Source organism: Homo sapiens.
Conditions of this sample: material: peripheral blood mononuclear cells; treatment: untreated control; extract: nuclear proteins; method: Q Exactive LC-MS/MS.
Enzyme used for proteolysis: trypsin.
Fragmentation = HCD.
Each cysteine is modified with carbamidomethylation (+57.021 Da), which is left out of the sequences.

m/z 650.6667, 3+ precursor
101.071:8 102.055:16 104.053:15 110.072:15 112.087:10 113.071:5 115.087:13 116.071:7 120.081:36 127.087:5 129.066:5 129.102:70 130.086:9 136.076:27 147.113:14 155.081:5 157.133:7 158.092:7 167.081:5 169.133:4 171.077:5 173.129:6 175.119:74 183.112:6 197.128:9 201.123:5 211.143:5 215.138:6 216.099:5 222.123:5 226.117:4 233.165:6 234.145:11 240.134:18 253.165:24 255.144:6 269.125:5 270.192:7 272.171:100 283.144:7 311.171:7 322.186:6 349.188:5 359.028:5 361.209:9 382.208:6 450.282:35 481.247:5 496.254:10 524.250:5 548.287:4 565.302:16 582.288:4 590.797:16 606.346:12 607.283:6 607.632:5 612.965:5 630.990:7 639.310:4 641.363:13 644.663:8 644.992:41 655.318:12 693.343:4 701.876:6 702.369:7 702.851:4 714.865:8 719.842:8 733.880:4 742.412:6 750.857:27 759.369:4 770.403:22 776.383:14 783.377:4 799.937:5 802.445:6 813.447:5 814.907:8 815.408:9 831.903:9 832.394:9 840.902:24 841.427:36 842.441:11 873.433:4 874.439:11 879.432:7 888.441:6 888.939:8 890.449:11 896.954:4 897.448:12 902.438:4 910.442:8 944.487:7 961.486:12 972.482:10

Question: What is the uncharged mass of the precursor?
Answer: Multiplying (m/z − 1.00728) by 3 gives a neutral mass of 1948.978 Da.

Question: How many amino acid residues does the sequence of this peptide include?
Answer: 16 amino acid residues.

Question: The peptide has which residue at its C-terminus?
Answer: Arginine (R).

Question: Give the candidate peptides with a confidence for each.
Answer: IRELEEAMAGERDKFR, confident, 99%

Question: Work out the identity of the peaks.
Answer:
ion	m/z
y1	175.119
prec-NH3+++	644.992
immonium F	120.081
y3	450.282
b13++	750.857
y14++	840.902
b2-NH3	253.165
b6	770.403
y10++	590.797
immonium E	102.055
y4	565.302
immonium M	104.053
y13++	776.383
b5	641.363
y8-NH3	961.486
y11++	655.318
y7-NH3	890.449
immonium R-NH3	112.087
b8	972.482
b14++ M+1	815.408
y14-NH3++	832.394
y14-H2O++	831.903
y5++	361.209
prec-H2O+++	644.663
b15++ M+1	888.939
b14++	814.907
int(AG-CO)	101.071
y12++	719.842
y15-NH3++	910.442
b2	270.192
y1-NH3	158.092
b15-H2O++	879.432
a8	944.487
y2	322.186
b3-NH3	382.208
a6	742.412
b15++	888.441
b2-NH3++	127.087
y8-NH3++	481.247
int(AG)	129.066
y4-NH3	548.287
b12++	693.343
y10-NH3++	582.288

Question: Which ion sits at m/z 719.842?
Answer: The signal at m/z 719.842 is annotated y12++: the last 12 residues (EEAMAGERDKFR), charge 2+.

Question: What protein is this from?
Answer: Lamin-B2 (LMNB2, Q03252), residues 335 to 350.

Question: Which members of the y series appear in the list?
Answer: y1, y2, y3, y4, y5, y10, y11, y12, y13 and y14.

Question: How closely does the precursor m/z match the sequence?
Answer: Since the calculated m/z is 650.6669, the error works out to -0.3 ppm.